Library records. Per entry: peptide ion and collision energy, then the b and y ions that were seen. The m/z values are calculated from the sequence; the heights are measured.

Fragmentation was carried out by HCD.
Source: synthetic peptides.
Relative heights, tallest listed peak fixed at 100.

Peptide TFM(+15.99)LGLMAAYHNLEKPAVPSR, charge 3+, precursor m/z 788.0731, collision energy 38
175.119 43 y1
249.123 50 b2
359.204 59 y3
396.159 14 b3
458.272 4 y4
624.346 19 y11^2
626.362 100 y6
705.878 10 y12^2
741.397 5 y13^2
754.457 35 y7
776.915 6 y14^2
842.435 6 y15^2
881.426 4 b8
883.500 23 y8
898.977 4 y16^2
927.488 10 y17^2
996.584 23 y9
1110.627 38 y10
1247.686 23 y11
1410.749 6 y12
1552.823 4 y14

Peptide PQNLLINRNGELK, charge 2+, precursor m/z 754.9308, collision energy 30
147.113 35 y1
226.119 100 b2
260.197 45 y2
340.162 86 b3
446.261 9 y4
453.246 66 b4
560.304 10 y5
560.815 7 b10^2
566.330 25 b5
625.336 58 b11^2
642.375 28 y11^2
679.414 7 b6
681.878 29 b12^2
706.404 44 y12^2
716.405 10 y6
830.448 59 y7
943.532 74 y8
949.558 8 b8
1056.616 80 y9
1169.700 23 y10
1249.665 47 b11
1283.743 71 y11
1362.749 7 b12

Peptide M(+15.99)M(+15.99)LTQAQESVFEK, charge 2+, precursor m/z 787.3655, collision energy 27
147.113 14 y1
276.155 19 y2
295.078 74 b2
408.162 37 b3
423.224 44 y3
509.210 23 b4
522.292 10 y4
609.324 22 y5
637.268 13 b5
708.305 11 b6
738.367 19 y6
836.364 2 b7
866.425 34 y7
937.463 66 y8
965.407 7 b8
1065.521 55 y9
1151.507 7 b10
1166.569 100 y10
1279.653 63 y11
1426.688 3 y12
1427.618 2 b12

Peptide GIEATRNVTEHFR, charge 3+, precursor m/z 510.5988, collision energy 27
171.113 15 b2
175.119 2 y1
230.127 1 y3^2
300.155 3 b3
322.187 1 y2
345.172 2 y5^2
371.193 1 b4
371.696 1 b7^2
421.230 1 b8^2
459.246 4 y3
471.754 1 b9^2
529.778 1 y8^2
580.302 9 y9^2
588.289 5 y4
604.805 1 b11^2
615.821 31 y10^2
628.341 1 b6
680.342 100 y11^2
689.337 7 y5
742.384 2 b7
841.453 1 b8
902.448 1 y7

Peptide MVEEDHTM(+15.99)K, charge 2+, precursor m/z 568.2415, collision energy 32
147.113 7 y1
231.116 61 b2
294.148 7 y2
360.159 11 b3
388.666 4 y6^2
395.196 15 y3
453.187 15 y7^2
502.721 26 y8^2
532.255 19 y4
647.282 17 y5
741.287 5 b6
776.324 31 y6
905.367 100 y7
1004.435 25 y8

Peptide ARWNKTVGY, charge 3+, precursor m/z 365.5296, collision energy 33
182.081 100 y1
228.146 23 b2
239.103 19 y2
379.209 14 b6^2
414.225 8 b3
528.268 35 b4
567.314 8 y5
656.363 21 b5

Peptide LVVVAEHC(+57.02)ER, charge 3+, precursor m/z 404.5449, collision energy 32
175.119 21 y1
213.160 22 b2
301.129 39 y4^2
304.162 6 y2
312.228 1 b3
365.650 8 y5^2
401.169 45 y6^2
450.703 35 y7^2
464.192 30 y3
500.237 10 y8^2
549.772 1 y9^2
601.251 53 y4
730.294 31 y5
801.331 100 y6
900.399 26 y7
999.468 1 y8